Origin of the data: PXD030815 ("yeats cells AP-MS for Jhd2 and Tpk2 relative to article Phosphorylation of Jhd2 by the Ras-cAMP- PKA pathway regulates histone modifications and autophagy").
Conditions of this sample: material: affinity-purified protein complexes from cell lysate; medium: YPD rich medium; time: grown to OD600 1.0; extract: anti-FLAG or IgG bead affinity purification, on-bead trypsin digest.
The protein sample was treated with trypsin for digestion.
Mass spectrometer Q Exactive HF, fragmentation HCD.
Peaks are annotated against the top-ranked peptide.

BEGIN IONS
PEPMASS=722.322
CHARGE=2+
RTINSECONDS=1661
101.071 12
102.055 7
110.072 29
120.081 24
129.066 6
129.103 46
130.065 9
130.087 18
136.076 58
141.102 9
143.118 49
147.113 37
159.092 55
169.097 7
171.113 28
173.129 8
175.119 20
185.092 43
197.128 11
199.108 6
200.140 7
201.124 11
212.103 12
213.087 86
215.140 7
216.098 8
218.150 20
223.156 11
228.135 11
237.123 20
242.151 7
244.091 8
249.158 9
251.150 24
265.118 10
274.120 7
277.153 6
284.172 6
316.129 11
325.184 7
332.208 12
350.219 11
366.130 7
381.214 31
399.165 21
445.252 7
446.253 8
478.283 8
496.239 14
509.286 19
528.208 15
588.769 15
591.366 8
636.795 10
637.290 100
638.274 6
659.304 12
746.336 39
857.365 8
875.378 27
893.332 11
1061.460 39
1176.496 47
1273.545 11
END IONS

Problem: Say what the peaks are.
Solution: y1 147.113; y2 218.150; y3 381.214; y4 496.239; y5 659.304; y6 746.336; y7 875.378; y8 1061.460; y9 1176.496; y10 1273.545; b2 171.113; y1-H2O 129.103; y1-NH3 130.087; y2-H2O 200.140; y2-NH3 201.124; y7-H2O 857.365; a2 143.118; internal SYD 366.130; internal PDW 399.165; internal PDWE 528.208; imm(E) 102.055; imm(Y) 136.076; imm(W) 159.092

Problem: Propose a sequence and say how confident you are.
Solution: VAPDWESYDYAK
How sure: near certain
Next best: nothing close

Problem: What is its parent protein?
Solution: Elongation factor 1-gamma 1 (CAM1, P29547), residues 366 to 377.

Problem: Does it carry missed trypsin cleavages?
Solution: Missed sites: 0.